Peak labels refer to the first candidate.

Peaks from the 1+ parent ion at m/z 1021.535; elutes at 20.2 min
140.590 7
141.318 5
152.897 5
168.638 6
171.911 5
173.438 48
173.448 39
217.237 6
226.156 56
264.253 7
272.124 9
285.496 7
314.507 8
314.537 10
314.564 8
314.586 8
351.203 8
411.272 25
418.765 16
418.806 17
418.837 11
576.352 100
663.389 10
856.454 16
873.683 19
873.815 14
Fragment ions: 351.203 y3 +GKF; 576.352 y5 +PK; 663.389 y6 +S; 272.124 b3 +AEA; 856.454 b9; 411.272 internal PKGK
Likeliest peptide: AEASSPKGKF (99%)
PTMs: none
Elemental formula: C45H72N12O15
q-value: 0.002

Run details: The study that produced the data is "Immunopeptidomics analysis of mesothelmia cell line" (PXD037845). The biological material was derived from Homo sapiens. The analysis was done without digesting the sample with a protease. Spectra were acquired on Orbitrap Fusion.